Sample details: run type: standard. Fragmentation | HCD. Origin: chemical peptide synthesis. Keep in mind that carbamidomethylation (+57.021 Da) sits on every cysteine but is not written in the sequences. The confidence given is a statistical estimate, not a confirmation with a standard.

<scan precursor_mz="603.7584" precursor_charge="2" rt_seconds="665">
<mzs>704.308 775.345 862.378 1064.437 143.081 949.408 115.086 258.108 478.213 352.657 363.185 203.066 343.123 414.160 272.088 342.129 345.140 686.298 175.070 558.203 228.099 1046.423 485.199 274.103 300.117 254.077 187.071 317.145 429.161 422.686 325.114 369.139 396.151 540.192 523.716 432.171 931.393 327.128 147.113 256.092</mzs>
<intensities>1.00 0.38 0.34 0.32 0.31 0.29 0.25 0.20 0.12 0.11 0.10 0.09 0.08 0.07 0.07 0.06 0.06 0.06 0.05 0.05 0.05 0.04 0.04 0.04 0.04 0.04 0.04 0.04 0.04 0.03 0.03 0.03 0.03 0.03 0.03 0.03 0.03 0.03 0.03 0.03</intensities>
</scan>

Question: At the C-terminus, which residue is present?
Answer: Lysine, i.e. K.

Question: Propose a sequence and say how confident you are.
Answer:
* AADSSAPEDSEK [99%]

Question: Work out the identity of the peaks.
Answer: 147.11 y1 | 363.19 y3 | 478.21 y4 | 704.31 y6 | 352.66 y6^2 | 775.35 y7 | 862.38 y8 | 949.41 y9 | 1064.44 y10 | 143.08 b2 | 258.11 b3 | 345.14 b4 | 432.17 b5 | 686.30 y6-H2O | 422.69 y8-H2O^2 | 931.39 y9-H2O | 1046.42 y10-H2O | 523.72 y10-H2O^2 | 327.13 b4-H2O | 414.16 b5-H2O | 485.20 b6-H2O | 115.09 a2 | 317.15 a4 | 175.07 int(SS) | 187.07 int(AD) | 203.07 int(DS) | 256.09 int(ADS-H2O) | 274.10 int(ADS) | 342.13 int(PED) | 429.16 int(PEDS) | 558.20 int(PEDSE)

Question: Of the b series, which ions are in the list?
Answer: b2, b3, b4 and b5.

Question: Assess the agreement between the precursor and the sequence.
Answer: We calculate m/z 603.7597, so the error is -2.1 ppm.

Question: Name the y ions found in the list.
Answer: y1, y3, y4, y6, y7, y8, y9 and y10.

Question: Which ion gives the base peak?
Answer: The ion observed at m/z 704.308 is y6. It represents the last 6 residues (PEDSEK), charge 1+.